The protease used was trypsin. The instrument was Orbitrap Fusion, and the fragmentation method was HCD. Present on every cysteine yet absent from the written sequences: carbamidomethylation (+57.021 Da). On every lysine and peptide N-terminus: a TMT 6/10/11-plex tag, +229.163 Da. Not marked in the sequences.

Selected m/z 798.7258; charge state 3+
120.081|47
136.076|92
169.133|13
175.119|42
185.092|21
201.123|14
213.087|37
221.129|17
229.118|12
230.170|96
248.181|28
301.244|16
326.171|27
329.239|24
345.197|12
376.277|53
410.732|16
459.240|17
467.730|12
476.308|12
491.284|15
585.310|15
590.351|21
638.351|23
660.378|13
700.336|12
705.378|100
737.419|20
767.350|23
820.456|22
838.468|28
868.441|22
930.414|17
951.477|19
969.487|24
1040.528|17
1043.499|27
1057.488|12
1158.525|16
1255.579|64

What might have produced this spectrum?
VFNDYTAVPDLYFENAMR [99%]

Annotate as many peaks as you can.
120.081  imm(F)
136.076  imm(Y)
175.119  y1+
185.092  int(PD-CO)
201.123  int(DL-CO)
213.087  int(PD)
229.118  int(DL)
230.170  intact tag
301.244  a1+
326.171  int(PDL)
329.239  b1+
476.308  b2+
590.351  b3+
705.378  b4+
767.350  y6+
868.441  b5+
930.414  y7+
951.477  b6-H2O+
969.487  b6+
1040.528  b7+
1043.499  y8+
1158.525  y9+
1255.579  y10+